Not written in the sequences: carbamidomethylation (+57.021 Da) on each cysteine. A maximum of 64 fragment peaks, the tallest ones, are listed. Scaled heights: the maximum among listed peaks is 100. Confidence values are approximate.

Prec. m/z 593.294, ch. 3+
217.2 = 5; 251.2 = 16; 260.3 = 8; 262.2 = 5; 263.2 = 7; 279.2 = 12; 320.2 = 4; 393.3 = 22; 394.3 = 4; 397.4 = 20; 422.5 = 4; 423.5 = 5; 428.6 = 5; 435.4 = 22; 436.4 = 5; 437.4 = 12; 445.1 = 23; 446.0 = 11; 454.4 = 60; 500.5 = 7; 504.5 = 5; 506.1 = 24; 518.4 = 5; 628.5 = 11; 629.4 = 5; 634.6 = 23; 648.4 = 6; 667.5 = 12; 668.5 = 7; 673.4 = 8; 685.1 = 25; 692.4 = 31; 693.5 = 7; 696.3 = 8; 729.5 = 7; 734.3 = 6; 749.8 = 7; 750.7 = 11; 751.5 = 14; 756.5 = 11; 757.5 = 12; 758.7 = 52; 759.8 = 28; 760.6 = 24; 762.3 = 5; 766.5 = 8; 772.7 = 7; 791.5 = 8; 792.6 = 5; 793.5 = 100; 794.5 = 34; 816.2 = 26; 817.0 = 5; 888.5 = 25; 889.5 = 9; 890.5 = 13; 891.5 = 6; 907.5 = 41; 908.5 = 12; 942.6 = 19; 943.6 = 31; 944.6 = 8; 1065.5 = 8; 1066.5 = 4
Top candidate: FDFTHNKPVSSEEIK, probability 99%
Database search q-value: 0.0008
Protein match: Alanine--tRNA ligase (alaS, P61698)
Residues: 613-627
Stretches of unproven order: I14-K15
Explained peaks:
y2 260.3
b2 263.2
y8++ 445.1
y13+++ 506.1
y4 518.4
y11++ 634.6
b5 648.4
y12++ 685.1
y6 692.4
y6 13C 693.5
y13++ 758.7
b6 762.3
y7 791.5
y7 13C 792.6
y14++ 816.2
y8 888.5
y8 13C 889.5
b7 890.5
b7 13C 891.5

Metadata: Sample conditions: organism: Bdellovibrio bacteriovorus; material: cells; extract: sucrose gradient top fraction (soluble cytosolic proteins); method: LTQ Orbitrap Velos, CID, 120 min stepped gradient. For digestion, trypsin was used. Fragmentation by CID. MS2 resolution: low (0.5 m/z tolerance).